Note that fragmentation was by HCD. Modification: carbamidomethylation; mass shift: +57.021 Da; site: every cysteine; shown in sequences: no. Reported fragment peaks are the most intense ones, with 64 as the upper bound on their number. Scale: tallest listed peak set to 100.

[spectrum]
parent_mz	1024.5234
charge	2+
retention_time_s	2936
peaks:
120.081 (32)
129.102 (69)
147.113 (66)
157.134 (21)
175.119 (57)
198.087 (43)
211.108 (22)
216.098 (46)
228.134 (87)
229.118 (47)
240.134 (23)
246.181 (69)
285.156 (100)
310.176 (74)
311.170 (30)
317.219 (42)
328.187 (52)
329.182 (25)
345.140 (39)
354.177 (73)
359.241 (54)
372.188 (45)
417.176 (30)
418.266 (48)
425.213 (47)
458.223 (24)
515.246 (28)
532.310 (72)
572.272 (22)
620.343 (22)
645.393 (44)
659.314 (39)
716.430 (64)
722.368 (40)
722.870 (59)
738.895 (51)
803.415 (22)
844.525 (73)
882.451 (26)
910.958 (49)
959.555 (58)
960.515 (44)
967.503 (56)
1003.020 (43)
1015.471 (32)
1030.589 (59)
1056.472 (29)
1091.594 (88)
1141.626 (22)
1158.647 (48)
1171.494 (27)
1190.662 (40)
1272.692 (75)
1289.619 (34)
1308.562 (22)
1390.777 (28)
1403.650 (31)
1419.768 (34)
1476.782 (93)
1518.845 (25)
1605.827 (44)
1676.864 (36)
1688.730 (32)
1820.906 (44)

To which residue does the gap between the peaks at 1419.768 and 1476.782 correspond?
The match is glycine (G): gap 57.014, residue mass 57.021.

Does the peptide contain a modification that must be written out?
Yes; carbamylation on the N-terminus.

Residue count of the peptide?
Length: 20 residues.

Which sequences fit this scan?
(+43.01)-AIGSAEGFNQADKAINTAVK, probability 0.99

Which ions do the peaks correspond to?
285.16 -> b3, 1476.78 -> y14, 228.13 -> b2, 1272.69 -> y12, 844.53 -> y8, 354.18 -> b4-H2O, 532.31 -> y5, 129.10 -> y1-H2O, 246.18 -> y2, 147.11 -> y1, 716.43 -> y7, 1030.59 -> y10, 959.56 -> y9, 967.50 -> y19++, 738.90 -> y14++, 910.96 -> y18++, 1158.65 -> y11, 418.27 -> y4, 425.21 -> b5-H2O, 216.10 -> internal-NT, 372.19 -> b4, 1820.91 -> y18, 645.39 -> y6, 1605.83 -> y15, 198.09 -> internal-NT-H2O, 317.22 -> y3, 345.14 -> internal-GSAE, 1676.86 -> y16, 1419.77 -> y13, 120.08 -> Imm-F, 1403.65 -> b14, 311.17 -> internal-INT-H2O, 882.45 -> y17++, 329.18 -> internal-INT, 803.42 -> y15++, 1141.63 -> y11-NH3, 572.27 -> b6

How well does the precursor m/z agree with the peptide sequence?
m/z calculated: 1024.5240. Resulting error: -0.6 ppm.

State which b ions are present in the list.
b2, b3, b4, b6 and b14.

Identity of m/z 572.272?
The ion at m/z 572.272 is b6, corresponding to the first 6 residues (AIGSAE), charge 1+.

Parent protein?
Cytoplasmic dynein 1 heavy chain 1 (DYNC1H1, Q14204), residues 4070 to 4089.